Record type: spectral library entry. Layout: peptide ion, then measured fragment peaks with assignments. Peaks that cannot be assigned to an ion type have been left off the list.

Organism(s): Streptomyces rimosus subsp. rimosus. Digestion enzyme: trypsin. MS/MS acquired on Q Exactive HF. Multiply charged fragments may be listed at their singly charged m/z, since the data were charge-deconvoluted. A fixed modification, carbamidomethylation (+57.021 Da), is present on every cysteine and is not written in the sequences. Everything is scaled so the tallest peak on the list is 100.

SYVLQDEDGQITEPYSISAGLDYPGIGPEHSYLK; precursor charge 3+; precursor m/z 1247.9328
261.12 4 int(PY)
301.11 5 int(DGQ)
330.14 6 int(PYS-H2O)
348.16 5 int(PYS)
350.17 52 b3
357.18 10 int(LQD)
463.26 11 b4
510.30 6 y4
647.35 7 y5
873.45 14 y7
930.47 43 y8
1043.55 6 y9
1100.58 14 y10
1197.63 100 y11
1360.69 59 y12
1475.72 25 y13
1576.24 6 y29++
1588.80 5 y14
1645.83 31 y15
1716.86 15 y16
1803.90 40 y17
2004.01 14 y19
2246.12 5 y21-H2O
2264.13 86 y21
2376.16 5 y22-NH3
2494.20 4 y23
2607.31 7 y24
2792.37 8 y26
2907.43 4 y27
3261.53 5 y30-H2O
Match probability: 0.99

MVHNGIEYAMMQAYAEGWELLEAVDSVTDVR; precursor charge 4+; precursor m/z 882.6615
243.13 9 int(IE)
244.11 7 int(GW)
257.16 4 y2-NH3
258.11 4 int(AEG)
260.11 13 int(MQ)
274.19 73 y2
314.17 4 int(LEA)
331.14 4 int(MQA)
364.15 4 int(EYA)
368.18 7 b3
373.15 8 int(EGW)
389.22 8 y3
391.15 5 int(MMQ)
486.24 5 int(GWEL)
490.26 22 y4
502.20 4 int(EGWE)
573.76 6 b10++
589.33 14 y5
624.33 4 a6
652.33 12 b6
676.36 56 y6
773.38 4 y7-H2O
774.37 5 y7-NH3
781.37 19 b7
791.39 100 y7
890.46 64 y8
944.43 23 b8
961.50 68 y9
1015.47 77 b9
1072.53 12 y10-H2O
1090.54 72 y10
1118.52 4 a10
1146.51 55 b10
1203.62 30 y11
1277.56 8 b11
1316.70 20 y12
1405.61 16 b12
1445.75 11 y13
1476.64 31 b13
1639.70 4 b14
1688.84 6 y15
1710.75 5 b15
Match probability: 0.99

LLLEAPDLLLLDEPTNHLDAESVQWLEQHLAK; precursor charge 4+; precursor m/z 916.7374
284.12 11 int(APD)
314.17 36 int(LEA)
326.17 66 int(PDL)
340.26 23 b3
342.20 9 int(DLL)
356.22 14 int(LLE)
397.21 10 int(APDL)
427.26 24 int(LLEA)
439.26 39 int(PDLL)
468.30 26 y4
512.35 7 a5
540.34 7 b5
552.34 29 int(PDLLL)
596.35 14 y5
665.43 11 int(PDLLLL)
725.39 30 y6
752.42 12 b7
838.48 32 y7
865.51 12 b8
1024.56 46 y8
1135.59 23 y9-NH3
1152.62 29 y9
1230.60 26 y21++
1251.69 10 y10
1287.15 32 y22++
1338.72 23 y11
1467.76 11 y12
1538.80 21 y13
1653.82 29 y14
1766.91 17 y15
1903.97 13 y16
2101.03 8 y18-H2O
2199.08 17 y19-NH3
2216.11 90 y19
2327.14 44 y20-H2O
2345.15 41 y20
2443.17 20 y21-NH3
2460.17 60 y21
2556.25 21 y22-NH3
2573.26 80 y22
2668.33 20 y23-H2O
2686.35 100 y23
2799.43 46 y24
2912.52 14 y25
3027.54 12 y26
Match probability: 0.99

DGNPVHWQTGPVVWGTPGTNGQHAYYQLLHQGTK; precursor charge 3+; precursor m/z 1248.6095
287.10 6 b3
305.18 5 y3
384.15 6 b4
416.21 5 y4-NH3
433.24 13 y4
466.20 4 b5-NH3
483.22 3 b5
570.30 21 y5
592.28 11 a6
620.28 22 b6
683.39 7 y6
778.37 6 b14-H2O++
796.47 4 y7
806.36 21 b7
924.53 4 y8
934.42 21 b8
1035.47 13 b9
1092.49 10 b10
1170.57 5 y21-NH3++
1250.64 12 y10
1288.62 20 b12
1321.69 17 y11
1387.68 30 b13
1405.71 6 y26++
1458.76 6 y12
1573.76 10 b14
1643.83 5 y14
1713.82 10 b16-H2O
1731.82 15 b16
1995.97 17 y18-NH3
2013.00 100 y18
2114.05 6 y19
2171.07 20 y20
2357.16 15 y21
2423.14 3 b23
2456.21 7 y22
2652.32 4 y24
2692.35 4 y25-NH3
2709.37 12 y25
2921.44 15 y27-NH3
3106.55 5 y28-H2O
3124.54 24 y28
3457.73 5 y31
Match probability: 0.99